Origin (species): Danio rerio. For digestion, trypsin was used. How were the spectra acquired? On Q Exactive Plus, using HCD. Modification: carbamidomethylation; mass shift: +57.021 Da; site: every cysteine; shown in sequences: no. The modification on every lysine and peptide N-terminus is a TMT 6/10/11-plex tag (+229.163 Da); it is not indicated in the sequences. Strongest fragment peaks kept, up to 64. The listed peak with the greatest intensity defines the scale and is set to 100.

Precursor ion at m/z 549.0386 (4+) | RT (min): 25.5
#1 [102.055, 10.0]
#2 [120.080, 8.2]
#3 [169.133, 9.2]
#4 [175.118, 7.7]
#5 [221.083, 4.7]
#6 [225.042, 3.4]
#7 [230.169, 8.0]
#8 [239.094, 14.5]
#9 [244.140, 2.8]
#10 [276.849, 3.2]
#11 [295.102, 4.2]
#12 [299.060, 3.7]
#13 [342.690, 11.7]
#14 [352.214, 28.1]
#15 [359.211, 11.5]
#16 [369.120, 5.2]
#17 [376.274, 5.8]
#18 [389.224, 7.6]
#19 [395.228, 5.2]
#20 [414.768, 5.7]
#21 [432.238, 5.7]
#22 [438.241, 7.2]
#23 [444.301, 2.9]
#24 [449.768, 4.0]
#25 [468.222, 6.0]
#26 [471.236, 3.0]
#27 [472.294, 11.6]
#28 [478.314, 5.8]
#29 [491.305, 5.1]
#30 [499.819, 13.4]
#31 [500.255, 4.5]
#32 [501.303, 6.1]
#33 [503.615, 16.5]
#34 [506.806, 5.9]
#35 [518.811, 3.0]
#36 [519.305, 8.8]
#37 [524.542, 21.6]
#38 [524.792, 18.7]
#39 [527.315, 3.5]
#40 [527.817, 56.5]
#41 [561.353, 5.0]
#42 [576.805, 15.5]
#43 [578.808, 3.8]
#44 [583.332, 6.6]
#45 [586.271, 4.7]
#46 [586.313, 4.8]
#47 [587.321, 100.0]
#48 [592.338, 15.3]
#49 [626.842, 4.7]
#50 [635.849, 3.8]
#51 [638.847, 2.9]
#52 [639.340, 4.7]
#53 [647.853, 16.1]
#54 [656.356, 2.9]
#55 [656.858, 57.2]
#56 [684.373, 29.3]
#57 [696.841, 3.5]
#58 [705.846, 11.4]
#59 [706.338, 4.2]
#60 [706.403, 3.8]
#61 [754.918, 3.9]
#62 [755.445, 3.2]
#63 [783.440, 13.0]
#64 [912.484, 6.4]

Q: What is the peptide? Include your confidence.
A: EIDPVEEPEAKRS(ph)R 0.99

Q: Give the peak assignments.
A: E immonium = 102.055; y1 = 175.118; cleaved tag = 230.169; y2-H3PO4 = 244.140; b1 = 359.211; y5-H3PO4(2+) = 414.768; a2 = 444.301; b2 = 472.294; parent-H3PO4(4+) = 524.542; parent-H3PO4(4+) isotope = 524.792; y7-H3PO4(2+) = 527.817; y7(2+) = 576.805; b3 = 587.321; y8-H3PO4(2+) = 592.338; y9-H3PO4(2+) = 656.858; b4 = 684.373; y9-H2O(2+) = 696.841; y9(2+) = 705.846; y11-H3PO4(2+) = 754.918; a5 = 755.445; b5 = 783.440; b6 = 912.484

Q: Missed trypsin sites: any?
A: 2, after K11 and R12.